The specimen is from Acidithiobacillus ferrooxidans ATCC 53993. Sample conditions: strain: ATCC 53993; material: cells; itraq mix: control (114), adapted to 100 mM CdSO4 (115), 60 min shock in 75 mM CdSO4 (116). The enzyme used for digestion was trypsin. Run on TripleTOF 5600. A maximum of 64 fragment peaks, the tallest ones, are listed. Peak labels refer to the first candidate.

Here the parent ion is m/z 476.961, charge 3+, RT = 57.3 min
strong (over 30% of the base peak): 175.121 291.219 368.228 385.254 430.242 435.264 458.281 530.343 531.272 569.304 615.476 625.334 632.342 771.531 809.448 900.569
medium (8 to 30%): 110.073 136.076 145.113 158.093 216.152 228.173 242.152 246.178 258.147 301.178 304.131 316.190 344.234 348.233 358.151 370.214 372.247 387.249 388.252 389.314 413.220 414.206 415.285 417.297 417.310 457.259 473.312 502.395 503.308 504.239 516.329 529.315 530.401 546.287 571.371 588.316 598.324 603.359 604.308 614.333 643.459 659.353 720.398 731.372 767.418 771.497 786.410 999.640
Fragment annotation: y4 430.242 | b5 900.569 | y1 175.121 | b4 771.531 | a3 615.476 | y7 786.410 | y4-NH3 413.220 | b2 530.401 | a1 389.314 | a2 502.395 | b1 417.310 | b6 999.640 | y1-NH3 158.093 | y5 529.315
Assignment: [+144.1021]-K[+144.1021]LLQEVPSAR
Probability correct: 99%
Molecular formula: C58[13C]6H113N17[15N]2O17; Calculated mass: 1427.8704 Da; Matched intensity: 28%; Bonds covered: 7 of 9; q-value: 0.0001; Protein: Poly(A) polymerase I (pcnB, B7JBN1); Position in protein: 221-230; Taxon: Acidithiobacillus ferrooxidans; Measured neutral mass: 1427.861 Da; Residues the ladder does not order: P7-A9